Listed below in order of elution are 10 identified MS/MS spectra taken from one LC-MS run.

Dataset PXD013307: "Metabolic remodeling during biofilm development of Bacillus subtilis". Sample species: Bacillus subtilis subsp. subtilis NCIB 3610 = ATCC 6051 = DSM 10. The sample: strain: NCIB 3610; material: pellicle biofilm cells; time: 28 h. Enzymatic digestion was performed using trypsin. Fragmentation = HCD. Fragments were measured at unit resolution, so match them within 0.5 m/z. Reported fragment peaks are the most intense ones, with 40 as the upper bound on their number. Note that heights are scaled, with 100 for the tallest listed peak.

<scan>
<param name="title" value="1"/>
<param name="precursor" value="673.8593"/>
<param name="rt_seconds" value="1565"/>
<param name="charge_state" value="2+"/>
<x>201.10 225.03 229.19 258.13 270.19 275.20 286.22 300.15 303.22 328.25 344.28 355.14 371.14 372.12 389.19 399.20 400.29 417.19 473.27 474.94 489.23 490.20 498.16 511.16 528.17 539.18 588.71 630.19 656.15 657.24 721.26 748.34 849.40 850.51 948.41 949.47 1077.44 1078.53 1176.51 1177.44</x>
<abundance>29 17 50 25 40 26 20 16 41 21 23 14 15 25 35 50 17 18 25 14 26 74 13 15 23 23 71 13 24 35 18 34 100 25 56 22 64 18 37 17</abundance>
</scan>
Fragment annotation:
| m/z | ion |
|---|---|
| 270.19 | b_3 |
| 286.22 | y_2-17 |
| 303.22 | y_2 |
| 371.14 | a_4 |
| 399.20 | b_4 |
| 400.29 | b_4+i |
| 474.94 | y_8(2+) |
| 489.23 | y_4 |
| 498.16 | b_5 |
| 539.18 | y_9(2+) |
| 588.71 | y_10(2+) |
| 748.34 | y_6 |
| 849.40 | y_7 |
| 850.51 | y_7+i |
| 948.41 | y_8 |
| 949.47 | y_8+i |
| 1077.44 | y_9 |
| 1078.53 | y_9+i |
| 1176.51 | y_10 |
| 1177.44 | y_10+i |
Best hit: AVVEVTC(cam)VADRK (almost certain)

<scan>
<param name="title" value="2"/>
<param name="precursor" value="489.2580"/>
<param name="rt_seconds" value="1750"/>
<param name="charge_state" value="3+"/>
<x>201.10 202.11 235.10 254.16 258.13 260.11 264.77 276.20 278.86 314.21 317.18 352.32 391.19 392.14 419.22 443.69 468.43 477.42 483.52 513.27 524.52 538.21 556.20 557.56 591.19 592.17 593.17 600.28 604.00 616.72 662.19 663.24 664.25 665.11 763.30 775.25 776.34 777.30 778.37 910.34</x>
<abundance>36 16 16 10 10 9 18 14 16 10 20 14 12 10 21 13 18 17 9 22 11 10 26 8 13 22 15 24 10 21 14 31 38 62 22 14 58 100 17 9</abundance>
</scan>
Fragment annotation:
| m/z | ion |
|---|---|
| 235.10 | b_2 |
| 260.11 | y_2 |
| 278.86 | b_5(2+) |
| 317.18 | y_3 |
| 352.32 | b_6(2+) |
| 391.19 | a_4 |
| 419.22 | b_4 |
| 443.69 | y_12(3+) |
| 477.42 | b_8(2+) |
| 483.52 | prec-18(3+) |
| 513.27 | y_5 |
| 524.52 | y_9(2+) |
| 538.21 | b_5-18 |
| 556.20 | b_5 |
| 600.28 | y_6 |
| 604.00 | b_11(2+) |
| 665.11 | y_12(2+) |
| 763.30 | y_7 |
| 910.34 | y_8 |
Best hit: HPPSHFYSPVGLK (almost certain)

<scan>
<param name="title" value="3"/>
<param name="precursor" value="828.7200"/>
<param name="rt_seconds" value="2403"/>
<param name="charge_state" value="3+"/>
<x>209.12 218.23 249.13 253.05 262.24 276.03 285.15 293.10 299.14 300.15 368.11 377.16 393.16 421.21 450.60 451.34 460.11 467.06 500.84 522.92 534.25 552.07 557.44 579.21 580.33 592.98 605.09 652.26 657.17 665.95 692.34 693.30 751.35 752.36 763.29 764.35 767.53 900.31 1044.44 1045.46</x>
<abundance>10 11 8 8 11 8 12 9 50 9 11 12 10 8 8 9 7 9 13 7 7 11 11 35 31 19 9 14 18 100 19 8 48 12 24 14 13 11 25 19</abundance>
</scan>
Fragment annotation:
| m/z | ion |
|---|---|
| 262.24 | y_2 |
| 285.15 | b_3 |
| 393.16 | y_3 |
| 450.60 | y_7(2+) |
| 522.92 | y_9(2+) |
| 579.21 | y_4 |
| 652.26 | b_6 |
| 692.34 | y_5 |
| 693.30 | y_5+i |
| 751.35 | b_7 |
| 752.36 | b_7+i |
| 763.29 | y_6 |
| 764.35 | y_6+i |
| 767.53 | y_13(2+) |
| 900.31 | y_7 |
| 1044.44 | y_9 |
| 1045.46 | y_9+i |
Best hit: NAVDDHVTVTC(cam)DIGSHAIWMSR (almost certain)

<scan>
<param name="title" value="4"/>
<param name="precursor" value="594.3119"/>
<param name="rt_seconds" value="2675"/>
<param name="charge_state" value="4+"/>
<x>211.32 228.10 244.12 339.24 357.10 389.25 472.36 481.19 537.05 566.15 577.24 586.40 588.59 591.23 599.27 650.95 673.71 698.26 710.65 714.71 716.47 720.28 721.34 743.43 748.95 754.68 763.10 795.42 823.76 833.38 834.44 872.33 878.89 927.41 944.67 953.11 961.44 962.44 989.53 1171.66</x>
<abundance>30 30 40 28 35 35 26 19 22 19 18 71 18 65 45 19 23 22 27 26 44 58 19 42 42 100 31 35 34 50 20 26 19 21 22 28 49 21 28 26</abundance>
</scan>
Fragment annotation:
| m/z | ion |
|---|---|
| 228.10 | b_2 |
| 357.10 | b_3 |
| 389.25 | y_3 |
| 481.19 | y_8(2+) or b_8-18(2+) |
| 577.24 | y_10-18(2+) |
| 586.40 | y_10(2+) |
| 591.23 | y_5 |
| 650.95 | b_11(2+) |
| 698.26 | y_12(2+) or b_12-18(2+) |
| 716.47 | y_18(3+) |
| 720.28 | y_6 |
| 721.34 | y_6+i |
| 754.68 | y_19(3+) or y_13(2+) |
| 823.76 | y_14(2+) |
| 833.38 | y_7 |
| 834.44 | y_7+i |
| 878.89 | y_15-17(2+) or y_15-18(2+) |
| 927.41 | b_16-17(2+) or b_16-18(2+) |
| 953.11 | y_16(2+) |
| 961.44 | y_8 |
| 1171.66 | y_10 |
Best hit: INELMQHISHPLQIESDITR (almost certain)

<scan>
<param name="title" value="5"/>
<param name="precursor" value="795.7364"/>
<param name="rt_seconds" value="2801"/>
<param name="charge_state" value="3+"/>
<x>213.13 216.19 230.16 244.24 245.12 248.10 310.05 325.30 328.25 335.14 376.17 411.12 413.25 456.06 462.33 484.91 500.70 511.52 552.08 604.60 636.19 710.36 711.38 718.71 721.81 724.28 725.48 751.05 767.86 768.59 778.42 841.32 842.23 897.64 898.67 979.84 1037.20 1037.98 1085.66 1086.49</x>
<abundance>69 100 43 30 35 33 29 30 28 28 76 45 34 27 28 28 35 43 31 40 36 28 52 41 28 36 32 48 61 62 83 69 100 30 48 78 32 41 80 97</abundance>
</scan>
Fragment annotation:
| m/z | ion |
|---|---|
| 216.19 | b_2 |
| 248.10 | y_2 |
| 335.14 | y_3 |
| 604.60 | y_12(2+) |
| 718.71 | y_14(2+) |
| 724.28 | y_20(3+) |
| 767.86 | y_15(2+) |
| 841.32 | y_16(2+) |
| 979.84 | y_18(2+) |
| 1037.20 | y_19(2+) |
| 1085.66 | y_20(2+) |
Best hit: TNPDYLFVIDRGTAIGETSSTK (highly likely)

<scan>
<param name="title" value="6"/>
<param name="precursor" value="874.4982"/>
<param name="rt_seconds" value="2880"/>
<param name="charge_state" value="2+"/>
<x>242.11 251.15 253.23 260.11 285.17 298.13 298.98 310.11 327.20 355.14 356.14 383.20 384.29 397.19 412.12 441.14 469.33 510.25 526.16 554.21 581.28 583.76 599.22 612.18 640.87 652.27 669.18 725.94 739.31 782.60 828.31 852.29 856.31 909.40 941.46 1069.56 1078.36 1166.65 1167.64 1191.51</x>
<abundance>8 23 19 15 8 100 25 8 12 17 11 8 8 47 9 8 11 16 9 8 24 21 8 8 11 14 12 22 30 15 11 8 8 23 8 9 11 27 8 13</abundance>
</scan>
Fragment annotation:
| m/z | ion |
|---|---|
| 242.11 | y_2-18 |
| 260.11 | y_2 |
| 298.13 | b_3 |
| 383.20 | a_4 |
| 397.19 | y_3 |
| 510.25 | y_4 |
| 554.21 | a_7 |
| 581.28 | y_5 |
| 583.76 | y_11(2+) |
| 612.18 | y_12(2+) |
| 640.87 | y_13(2+) |
| 652.27 | y_6 |
| 669.18 | y_14(2+) |
| 725.94 | y_15(2+) |
| 739.31 | y_7 |
| 782.60 | y_16(2+) |
| 909.40 | y_9 |
| 1069.56 | y_10 |
| 1166.65 | y_11 |
Best hit: AIIIGGGPC(cam)GLSAAIHLK (almost certain)

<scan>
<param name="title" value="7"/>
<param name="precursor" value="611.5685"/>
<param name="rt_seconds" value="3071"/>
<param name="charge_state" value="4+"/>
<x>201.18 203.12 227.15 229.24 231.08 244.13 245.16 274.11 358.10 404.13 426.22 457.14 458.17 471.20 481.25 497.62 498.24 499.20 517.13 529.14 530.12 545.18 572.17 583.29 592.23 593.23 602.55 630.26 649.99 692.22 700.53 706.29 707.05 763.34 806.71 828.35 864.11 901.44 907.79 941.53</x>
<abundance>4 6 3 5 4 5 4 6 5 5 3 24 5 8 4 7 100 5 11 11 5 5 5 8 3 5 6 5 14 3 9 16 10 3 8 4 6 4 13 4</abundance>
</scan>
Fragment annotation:
| m/z | ion |
|---|---|
| 274.11 | b_2 |
| 457.14 | y_4 |
| 458.17 | y_4+i |
| 517.13 | b_4 |
| 572.17 | y_5 |
| 583.29 | y_10-18(2+) |
| 592.23 | y_10(2+) |
| 630.26 | b_5 |
| 649.99 | y_11(2+) |
| 706.29 | y_12(2+) |
| 828.35 | y_7 |
| 907.79 | y_16(2+) |
| 941.53 | y_8 |
Best hit: IC(cam)DQISDSILDEILKKDPNAR (almost certain)

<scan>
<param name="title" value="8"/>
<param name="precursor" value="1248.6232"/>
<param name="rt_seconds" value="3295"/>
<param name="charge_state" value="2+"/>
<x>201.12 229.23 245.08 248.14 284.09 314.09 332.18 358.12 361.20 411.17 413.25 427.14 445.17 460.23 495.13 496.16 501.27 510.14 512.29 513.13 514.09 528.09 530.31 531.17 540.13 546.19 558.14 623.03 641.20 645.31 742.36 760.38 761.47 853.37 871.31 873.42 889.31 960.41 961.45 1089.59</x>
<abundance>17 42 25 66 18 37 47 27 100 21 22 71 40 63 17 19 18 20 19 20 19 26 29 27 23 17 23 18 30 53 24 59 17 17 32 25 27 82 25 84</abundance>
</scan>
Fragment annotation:
| m/z | ion |
|---|---|
| 201.12 | a_2 |
| 229.23 | b_2 |
| 248.14 | y_2 |
| 358.12 | b_3 |
| 361.20 | y_3 |
| 427.14 | b_4-18 |
| 445.17 | b_4 |
| 460.23 | y_4 |
| 530.31 | a_5 |
| 540.13 | b_5-18 |
| 558.14 | b_5 |
| 641.20 | b_6-18 |
| 645.31 | y_6 |
| 742.36 | b_7-18 or y_7-18 |
| 760.38 | y_7 or b_7 |
| 871.31 | b_8-18 |
| 873.42 | y_8 |
| 889.31 | b_8 |
| 960.41 | y_9 |
| 961.45 | y_9+i |
| 1089.59 | y_10 |
Best hit: LDESLTTEYQNLESLDNAVLTK (almost certain)

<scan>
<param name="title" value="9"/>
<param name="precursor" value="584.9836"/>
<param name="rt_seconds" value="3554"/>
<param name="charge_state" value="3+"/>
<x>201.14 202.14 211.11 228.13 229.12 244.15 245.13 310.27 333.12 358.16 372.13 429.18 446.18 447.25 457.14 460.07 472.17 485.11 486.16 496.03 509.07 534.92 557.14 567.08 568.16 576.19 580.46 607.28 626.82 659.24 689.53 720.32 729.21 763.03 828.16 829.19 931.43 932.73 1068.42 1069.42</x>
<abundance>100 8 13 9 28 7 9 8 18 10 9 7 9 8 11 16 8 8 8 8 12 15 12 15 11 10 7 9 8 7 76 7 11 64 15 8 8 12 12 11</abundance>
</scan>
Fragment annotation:
| m/z | ion |
|---|---|
| 201.14 | a_2 |
| 211.11 | b_2-18 |
| 229.12 | b_2 |
| 333.12 | y_2 |
| 358.16 | b_3-18 |
| 429.18 | y_3-17 |
| 446.18 | y_3 |
| 457.14 | y_7-18(2+) |
| 460.07 | y_11(3+) |
| 509.07 | y_12(3+) |
| 534.92 | y_8(2+) |
| 689.53 | y_11(2+) |
| 763.03 | y_12(2+) |
| 931.43 | y_7 |
| 1068.42 | y_8 |
Best hit: DIFPLVHQELDIWK (highly likely)

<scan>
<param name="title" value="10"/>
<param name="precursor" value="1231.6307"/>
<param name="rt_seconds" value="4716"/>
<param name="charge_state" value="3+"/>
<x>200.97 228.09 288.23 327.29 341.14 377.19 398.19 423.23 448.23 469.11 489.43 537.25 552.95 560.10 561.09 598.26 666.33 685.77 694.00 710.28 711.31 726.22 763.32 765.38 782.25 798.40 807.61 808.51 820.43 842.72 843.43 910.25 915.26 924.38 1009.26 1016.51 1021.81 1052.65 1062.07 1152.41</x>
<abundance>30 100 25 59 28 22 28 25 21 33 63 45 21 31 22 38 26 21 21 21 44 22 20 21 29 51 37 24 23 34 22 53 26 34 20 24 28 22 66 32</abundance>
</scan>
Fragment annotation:
| m/z | ion |
|---|---|
| 228.09 | b_2 |
| 327.29 | b_3 |
| 398.19 | b_4 |
| 469.11 | b_5 |
| 598.26 | b_6 |
| 710.28 | y_7 |
| 711.31 | b_7 |
| 765.38 | b_8-17 |
| 782.25 | b_8 |
| 910.25 | y_9 |
| 1016.51 | b_19(2+) |
Best hit: NIVAAELADSC(cam)EVQLAYAIGVAQPVSISINTFGSGK (highly likely)